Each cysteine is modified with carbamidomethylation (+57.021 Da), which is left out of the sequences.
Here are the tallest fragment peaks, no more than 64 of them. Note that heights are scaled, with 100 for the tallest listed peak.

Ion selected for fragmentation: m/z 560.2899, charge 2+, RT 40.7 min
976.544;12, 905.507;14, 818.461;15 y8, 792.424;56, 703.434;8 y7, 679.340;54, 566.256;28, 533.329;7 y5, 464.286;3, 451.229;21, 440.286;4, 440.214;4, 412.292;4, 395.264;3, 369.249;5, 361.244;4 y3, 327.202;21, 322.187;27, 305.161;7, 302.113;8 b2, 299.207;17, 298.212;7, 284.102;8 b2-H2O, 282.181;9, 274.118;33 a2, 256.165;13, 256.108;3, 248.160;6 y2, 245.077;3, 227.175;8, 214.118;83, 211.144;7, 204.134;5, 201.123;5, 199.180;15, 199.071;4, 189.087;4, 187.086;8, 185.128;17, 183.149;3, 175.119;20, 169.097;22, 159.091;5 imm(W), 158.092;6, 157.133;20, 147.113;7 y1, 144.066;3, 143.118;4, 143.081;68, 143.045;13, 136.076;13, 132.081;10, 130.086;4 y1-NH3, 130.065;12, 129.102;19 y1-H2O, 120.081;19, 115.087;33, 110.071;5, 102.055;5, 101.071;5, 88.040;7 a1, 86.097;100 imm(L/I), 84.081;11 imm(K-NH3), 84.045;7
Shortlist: {"DWDGITALTK": 0.99}
Modifications: none; Elemental formula: C50H78N12O17; Monoisotopic mass: 1118.5608 Da; Precursor error: +4.0 ppm; Share of listed intensity explained: 25%; Bonds covered: 6 of 9; Protein match: 2-dehydro-3-deoxy-phosphogluconate aldolase (eda, C7G665); Location: 192-201; Protein's organism: Roseburia intestinalis; Order taken from the database: D1-W2, G4-I5, T6-A7
Likely interfering peptide: AAALLIDEFR [z=2] - 143.081 is b2, 175.119 is y1, 214.118 is b3, 322.187 is y2, 327.202 is b4, 440.286 is b5, 451.229 is y3, 566.256 is y4, 679.340 is y5, 792.424 is y6, 905.507 is y7, 976.544 is y8

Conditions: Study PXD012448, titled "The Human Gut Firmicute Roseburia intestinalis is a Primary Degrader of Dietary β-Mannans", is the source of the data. The sample is from Roseburia intestinalis L1-82. The sample: strain: L1-82; genome: PRJNA30005; medium: YCFA with 0.5% glucose; time: mid-exponential phase. Digestion: trypsin. Instrument and fragmentation method: Q Exactive, HCD.